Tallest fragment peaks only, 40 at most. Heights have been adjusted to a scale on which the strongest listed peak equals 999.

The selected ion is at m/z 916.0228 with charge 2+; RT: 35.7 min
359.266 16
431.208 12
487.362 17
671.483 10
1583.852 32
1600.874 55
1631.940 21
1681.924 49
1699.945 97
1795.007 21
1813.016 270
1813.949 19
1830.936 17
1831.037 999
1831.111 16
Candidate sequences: {"QAKCLETGETVAIKKVL": 0.90}
PTMs: none
Precursor error: +1.4 ppm
Intensity explained: 79%
Cleavages seen: 7 of 16
Measured neutral mass: 1830.031 Da
Residues whose order the peaks leave open: Q1-A2, K3-C4, L5-V11, A12-I13
Fragment assignments:
359.266 16 y3
431.208 12 b4
487.362 17 y4
671.483 10 y6
1583.852 32 b15-NH3
1600.874 55 b15
1631.940 21 y15
1681.924 49 b16-H2O
1699.945 97 b16
1795.007 21 none
1813.016 270 none
1813.949 19 none
1830.936 17 none
1831.037 999 precursor
1831.111 16 none

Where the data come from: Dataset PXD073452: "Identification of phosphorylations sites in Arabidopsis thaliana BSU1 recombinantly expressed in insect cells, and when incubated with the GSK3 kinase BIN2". Sample from Arabidopsis thaliana. The proteins were cleaved with chymotrypsin.